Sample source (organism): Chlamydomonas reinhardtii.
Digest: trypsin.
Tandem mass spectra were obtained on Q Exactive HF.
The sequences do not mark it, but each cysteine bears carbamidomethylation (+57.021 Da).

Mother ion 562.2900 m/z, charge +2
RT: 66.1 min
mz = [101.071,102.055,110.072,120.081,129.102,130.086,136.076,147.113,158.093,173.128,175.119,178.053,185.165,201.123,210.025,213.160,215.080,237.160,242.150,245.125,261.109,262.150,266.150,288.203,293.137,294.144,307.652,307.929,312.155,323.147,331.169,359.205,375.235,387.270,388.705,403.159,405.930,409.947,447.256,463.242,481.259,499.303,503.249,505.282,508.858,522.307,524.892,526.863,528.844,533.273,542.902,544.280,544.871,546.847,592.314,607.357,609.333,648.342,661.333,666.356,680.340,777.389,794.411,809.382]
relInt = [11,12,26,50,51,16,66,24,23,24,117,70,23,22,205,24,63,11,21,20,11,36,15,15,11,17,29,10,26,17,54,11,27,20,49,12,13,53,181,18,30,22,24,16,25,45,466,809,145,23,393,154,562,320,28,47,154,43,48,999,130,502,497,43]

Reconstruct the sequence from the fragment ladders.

A precursor at m/z 562.2900 with charge 2+ means a neutral mass of 1122.565 Da.

y ions in order from the C-terminus, measured from water plus a proton (19.018):
y1 175.119: +156.101 = R
y2 262.150: +87.031 = S
y3 375.235: +113.085 = L/I
y4 522.307: +147.072 = F
y5 609.333: +87.026 = S
y6 666.356: +57.023 = G
y7 794.411: +128.055 = Q
Remainder from the last y ion to MH+: 329.16 = a gap of unknown composition

From these steps alone: [329.16]QGSFLSR. Leu and Ile weigh the same, so both are written L.

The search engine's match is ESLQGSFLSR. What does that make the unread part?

329.16 Da is ESL, whose residues add up to 329.159.
Its calculated mass is 1122.567 Da, and the precursor gives 1122.565.

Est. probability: 99%
Assignments:
m/z 666.356: y6
m/z 777.389: y7-NH3
m/z 794.411: y7
m/z 609.333: y5
m/z 175.119: y1
m/z 120.081: immonium F
m/z 388.705: y7-H2O++
m/z 522.307: y4
m/z 648.342: y6-H2O
m/z 262.150: y2
m/z 592.314: y5-NH3
m/z 375.235: y3
m/z 312.155: b3-H2O
m/z 158.093: y1-NH3
m/z 245.125: y2-NH3
m/z 505.282: y4-NH3
m/z 102.055: a1
m/z 101.071: immonium Q